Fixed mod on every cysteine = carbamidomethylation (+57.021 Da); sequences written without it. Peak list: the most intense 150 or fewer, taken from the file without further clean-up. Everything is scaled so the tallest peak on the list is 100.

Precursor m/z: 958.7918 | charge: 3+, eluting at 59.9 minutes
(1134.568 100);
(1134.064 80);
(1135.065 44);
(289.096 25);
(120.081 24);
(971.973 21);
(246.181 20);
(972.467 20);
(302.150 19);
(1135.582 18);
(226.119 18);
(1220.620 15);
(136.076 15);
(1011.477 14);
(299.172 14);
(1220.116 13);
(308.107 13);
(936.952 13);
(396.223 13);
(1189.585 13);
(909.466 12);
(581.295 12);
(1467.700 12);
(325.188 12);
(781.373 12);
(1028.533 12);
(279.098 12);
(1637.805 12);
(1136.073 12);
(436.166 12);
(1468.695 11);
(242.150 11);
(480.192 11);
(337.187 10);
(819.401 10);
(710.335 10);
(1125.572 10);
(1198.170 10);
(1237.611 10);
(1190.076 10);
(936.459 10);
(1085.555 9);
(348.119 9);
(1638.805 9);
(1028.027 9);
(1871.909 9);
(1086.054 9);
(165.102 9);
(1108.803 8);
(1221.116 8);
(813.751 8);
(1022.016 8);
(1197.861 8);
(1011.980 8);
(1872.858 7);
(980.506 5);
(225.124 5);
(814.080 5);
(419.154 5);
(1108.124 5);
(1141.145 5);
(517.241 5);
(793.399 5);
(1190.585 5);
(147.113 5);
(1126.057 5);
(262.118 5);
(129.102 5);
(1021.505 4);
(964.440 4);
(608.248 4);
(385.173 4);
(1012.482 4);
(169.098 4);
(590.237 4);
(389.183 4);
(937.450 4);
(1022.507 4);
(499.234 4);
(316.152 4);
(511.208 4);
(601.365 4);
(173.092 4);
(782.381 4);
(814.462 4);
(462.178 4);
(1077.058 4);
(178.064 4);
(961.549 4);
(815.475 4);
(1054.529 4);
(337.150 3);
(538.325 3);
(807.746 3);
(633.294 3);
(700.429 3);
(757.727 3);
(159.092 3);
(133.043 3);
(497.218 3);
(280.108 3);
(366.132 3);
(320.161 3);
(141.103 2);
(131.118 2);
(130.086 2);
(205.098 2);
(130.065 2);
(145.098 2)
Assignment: ATFCQPQVASFGLTEEQAKAEGYDVK
ID confidence: confident
Chemical formula: C126H192N32O43S | Calculated monoisotopic mass: 2873.3542 Da | Precursor error: -0.2 ppm | Intensity explained: 62% | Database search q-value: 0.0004 | Precursor neutral mass: 2873.354 Da | Stretches of unproven order: A1-T2, P6-Q7, S10-F11, G12-L13, T14-E15, E16-Q17, G22-D24
Labelled peaks: y21 2+ isotope = 1134.568, y21 2+ = 1134.064, y21 2+ 2nd isotope = 1135.065, int(CQ) = 289.096, imm. F = 120.081, y18 2+ = 971.973, y2 = 246.181, y18 2+ isotope = 972.467, b3-H2O = 302.150, int(QP) = 226.119, imm. Y = 136.076, int(QVA) = 299.172, int(FC) = 308.107, int(PQVA) = 396.223, y22-NH3 2+ = 1189.585, y8 = 909.466, y5 = 581.295, y13 = 1467.700, int(PQV) = 325.188, y7 = 781.373, int(YD) = 279.098, y15 = 1637.805, int(FCQ) = 436.166, y13 isotope = 1468.695, b4 = 480.192, y15 2+ = 819.401, y6 = 710.335, y11 = 1237.611, y17 2+ = 936.459, y15 isotope = 1638.805, y17 = 1871.909, y9 = 980.506, y1 = 147.113, y1-H2O = 129.102, y19 2+ = 1021.505, b5 = 608.248, b5-H2O = 590.237, b2 = 173.092, y7 isotope = 782.381, b4-H2O = 462.178, imm. C(cam) = 133.043, b3 = 320.161, y1-NH3 = 130.086, int(FG) = 205.098, a2 = 145.098

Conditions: Digest: trypsin. Which instrument and fragmentation? Q Exactive and HCD.